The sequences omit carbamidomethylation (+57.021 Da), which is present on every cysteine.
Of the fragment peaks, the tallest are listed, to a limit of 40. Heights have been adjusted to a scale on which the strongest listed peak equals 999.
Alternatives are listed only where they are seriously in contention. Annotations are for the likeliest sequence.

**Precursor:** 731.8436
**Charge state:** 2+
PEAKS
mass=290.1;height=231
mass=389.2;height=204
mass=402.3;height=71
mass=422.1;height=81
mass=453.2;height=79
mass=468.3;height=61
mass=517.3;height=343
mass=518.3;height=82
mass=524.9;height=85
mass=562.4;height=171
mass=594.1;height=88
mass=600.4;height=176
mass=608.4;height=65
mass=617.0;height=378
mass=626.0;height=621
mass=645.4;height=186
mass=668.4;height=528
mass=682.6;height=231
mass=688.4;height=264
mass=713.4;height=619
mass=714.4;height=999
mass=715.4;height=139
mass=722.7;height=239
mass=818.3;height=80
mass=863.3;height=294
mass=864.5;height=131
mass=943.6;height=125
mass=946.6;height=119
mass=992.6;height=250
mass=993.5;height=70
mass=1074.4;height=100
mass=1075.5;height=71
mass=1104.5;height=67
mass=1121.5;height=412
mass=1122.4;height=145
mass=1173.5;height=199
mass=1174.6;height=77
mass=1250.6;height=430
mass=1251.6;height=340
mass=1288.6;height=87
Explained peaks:
y2 +DR: 290.1
y3 +V: 389.2
y4 +Q: 517.3
y5 +Q: 645.4
y6 +W[Dioxidation]: 863.3
y7 +E: 992.6
y8 +E: 1121.5
y9 +E: 1250.6
y9++: 626.0
y10++ +I: 682.6
b5: 600.4
b6 +W[Dioxidation]: 818.3
b7 +Q: 946.6
b8 +Q: 1074.4
b9 +V: 1173.5
b10 +D: 1288.6
y8-NH3: 1104.5
y9-H2O++: 617.0
b4-H2O: 453.2
prec-H2O++: 722.7
y4 isotope: 518.3
y6 isotope: 864.5
y7 isotope: 993.5
b8 isotope: 1075.5
y8 isotope: 1122.4
b9 isotope: 1174.6
y9 isotope: 1251.6
Suggested sequence: VIEEEW[Dioxidation]QQVDR, strong
PTMs: dioxidation on W6
Elemental formula: C62H95N17O24
Error: -0.6 ppm
Protein match: Lamina-associated polypeptide 2, isoform alpha (TMPO, P42166)
Order taken from the database: none

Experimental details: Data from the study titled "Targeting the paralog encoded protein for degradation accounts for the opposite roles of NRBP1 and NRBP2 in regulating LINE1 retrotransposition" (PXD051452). Taxonomy: Homo sapiens. Recorded for this sample: strain: MCF-7; material: cells; extract: immunoprecipitate, in-gel trypsin digest. The digestion used trypsin. Fragment masses are of low resolution, good to about 0.5 m/z.